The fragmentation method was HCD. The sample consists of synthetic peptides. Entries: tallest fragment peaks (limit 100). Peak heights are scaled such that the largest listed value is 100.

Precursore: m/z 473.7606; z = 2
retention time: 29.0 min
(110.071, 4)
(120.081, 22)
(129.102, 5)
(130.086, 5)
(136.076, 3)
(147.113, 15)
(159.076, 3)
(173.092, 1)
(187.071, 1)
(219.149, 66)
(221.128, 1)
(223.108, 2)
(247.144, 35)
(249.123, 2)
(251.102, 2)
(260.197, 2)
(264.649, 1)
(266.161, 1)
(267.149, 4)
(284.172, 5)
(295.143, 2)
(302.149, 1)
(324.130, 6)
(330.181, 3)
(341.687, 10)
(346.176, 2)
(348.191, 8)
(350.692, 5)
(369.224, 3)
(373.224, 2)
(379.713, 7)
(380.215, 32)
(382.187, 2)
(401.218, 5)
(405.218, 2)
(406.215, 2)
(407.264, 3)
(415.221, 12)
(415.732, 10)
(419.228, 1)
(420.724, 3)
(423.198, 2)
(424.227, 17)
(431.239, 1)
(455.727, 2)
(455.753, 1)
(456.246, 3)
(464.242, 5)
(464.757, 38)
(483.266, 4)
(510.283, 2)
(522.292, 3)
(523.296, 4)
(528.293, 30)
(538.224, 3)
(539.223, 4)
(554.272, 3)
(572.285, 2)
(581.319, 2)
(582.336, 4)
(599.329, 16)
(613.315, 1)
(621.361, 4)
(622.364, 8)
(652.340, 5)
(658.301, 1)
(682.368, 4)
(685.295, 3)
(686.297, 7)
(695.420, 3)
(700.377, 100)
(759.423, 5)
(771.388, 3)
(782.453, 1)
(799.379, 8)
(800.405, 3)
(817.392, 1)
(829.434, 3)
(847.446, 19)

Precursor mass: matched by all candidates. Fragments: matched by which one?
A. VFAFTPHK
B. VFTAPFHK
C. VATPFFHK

(B)
Matched b and y ions per candidate: 8 for A, 14 for B and 6 for C.

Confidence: firm
Fragment matches: 147.11 = y1, 284.17 = y2, 431.24 = y3, 528.29 = y4, 264.65 = y4^2+, 599.33 = y5, 700.38 = y6, 350.69 = y6^2+, 847.45 = y7, 424.23 = y7^2+, 247.14 = b2, 348.19 = b3, 419.23 = b4, 800.41 = b7, 129.10 = y1-H2O, 130.09 = y1-NH3, 266.16 = y2-H2O, 510.28 = y4-H2O, 682.37 = y6-H2O, 341.69 = y6-H2O^2+, 829.43 = y7-H2O, 415.22 = y7-H2O^2+, 330.18 = b3-H2O, 401.22 = b4-H2O, 219.15 = a2, 464.76 = precursor-H2O^2+, 173.09 = internal TA, 221.13 = internal FT-CO, 249.12 = internal FT, 382.19 = internal PFH, 110.07 = immonium H, 120.08 = immonium F